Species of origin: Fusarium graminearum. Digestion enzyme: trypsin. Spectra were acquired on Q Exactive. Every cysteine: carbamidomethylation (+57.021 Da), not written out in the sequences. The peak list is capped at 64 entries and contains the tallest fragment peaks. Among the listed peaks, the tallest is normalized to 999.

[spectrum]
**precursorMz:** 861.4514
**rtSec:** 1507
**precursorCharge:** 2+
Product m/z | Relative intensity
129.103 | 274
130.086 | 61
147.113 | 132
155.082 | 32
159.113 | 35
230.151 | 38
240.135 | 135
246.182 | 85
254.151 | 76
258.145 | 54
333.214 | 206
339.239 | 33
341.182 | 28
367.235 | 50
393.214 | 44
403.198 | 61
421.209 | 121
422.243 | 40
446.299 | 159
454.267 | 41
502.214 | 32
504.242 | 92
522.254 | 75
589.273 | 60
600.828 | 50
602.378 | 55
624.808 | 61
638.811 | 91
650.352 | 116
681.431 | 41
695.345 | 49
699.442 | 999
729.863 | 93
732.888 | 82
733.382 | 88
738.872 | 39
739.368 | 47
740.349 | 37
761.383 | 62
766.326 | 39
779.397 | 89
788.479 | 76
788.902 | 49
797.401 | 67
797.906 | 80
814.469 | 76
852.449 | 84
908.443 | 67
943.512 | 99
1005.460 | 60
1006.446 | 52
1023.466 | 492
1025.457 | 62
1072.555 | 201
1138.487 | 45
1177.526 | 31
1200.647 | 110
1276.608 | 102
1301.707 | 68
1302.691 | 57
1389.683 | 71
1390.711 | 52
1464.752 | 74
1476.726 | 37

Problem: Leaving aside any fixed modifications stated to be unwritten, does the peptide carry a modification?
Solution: Negative.

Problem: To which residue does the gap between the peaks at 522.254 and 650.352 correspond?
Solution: Gap: 128.098 | Match: lysine (K) | Residue mass: 128.095

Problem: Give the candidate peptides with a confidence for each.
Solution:
1) KEYTKEEDPGVLSVK (confident, 99%)

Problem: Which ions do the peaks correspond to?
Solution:
y1: 147.113
y2: 246.182
y3: 333.214
y4: 446.299
y7: 699.442
y8: 814.469
y9: 943.512
y10: 1072.555
y11: 1200.647
y11++: 600.828
y12: 1301.707
y13: 1464.752
y13++: 732.888
y14++: 797.401
b2: 258.145
b3: 421.209
b4: 522.254
b5: 650.352
b6: 779.397
b7: 908.443
b8: 1023.466
b10++: 589.273
b11: 1276.608
b11++: 638.811
b12: 1389.683
b12++: 695.345
b13: 1476.726
b13++: 738.872
y1-H2O: 129.103
y1-NH3: 130.086
y7-H2O: 681.431
b2-H2O: 240.135
b3-H2O: 403.198
b4-H2O: 504.242
b6-H2O: 761.383
b8-H2O: 1005.460
b8-NH3: 1006.446
b13-H2O++: 729.863
a2: 230.151
a3: 393.214
parent-H2O++: 852.449
int. PG: 155.082
int. PGV: 254.151
int. PGVL: 367.235
int. PGVLS: 454.267
int. KEED: 502.214
b13++ isotope: 739.368
y14++ isotope: 797.906